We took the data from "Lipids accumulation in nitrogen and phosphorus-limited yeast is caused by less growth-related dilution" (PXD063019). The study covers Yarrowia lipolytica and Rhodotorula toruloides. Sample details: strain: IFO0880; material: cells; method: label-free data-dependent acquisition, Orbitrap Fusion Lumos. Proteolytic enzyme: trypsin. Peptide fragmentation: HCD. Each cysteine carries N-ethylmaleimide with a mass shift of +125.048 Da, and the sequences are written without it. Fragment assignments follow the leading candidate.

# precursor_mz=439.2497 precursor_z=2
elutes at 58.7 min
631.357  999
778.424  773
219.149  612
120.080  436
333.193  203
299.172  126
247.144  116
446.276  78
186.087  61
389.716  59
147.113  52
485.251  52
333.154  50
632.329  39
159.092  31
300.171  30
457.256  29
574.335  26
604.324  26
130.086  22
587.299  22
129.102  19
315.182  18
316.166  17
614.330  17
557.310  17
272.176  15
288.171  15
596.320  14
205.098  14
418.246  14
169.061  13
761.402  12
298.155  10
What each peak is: 147.113 = y1 | 333.193 = y2 | 446.276 = y3 | 574.335 = y4 | 631.357 = y5 | 778.424 = y6 | 389.716 = y6²⁺ | 247.144 = b2 | 129.102 = y1-H2O | 130.086 = y1-NH3 | 315.182 = y2-H2O | 316.166 = y2-NH3 | 557.310 = y4-NH3 | 614.330 = y5-NH3 | 761.402 = y6-NH3 | 219.149 = a2 | 186.087 = internal GQ | 205.098 = internal FG | 272.176 = internal LW-CO | 299.172 = internal GQL | 300.171 = internal LW | 333.154 = internal FGQ | 485.251 = internal GQLW | 120.080 = imm F | 159.092 = imm W
Best candidate: VFGQLWK
Chance of being right: 0.99
Modified residues: none; Matched intensity: 96%; Bond coverage: 6 of 6; Residues whose order the peaks leave open: none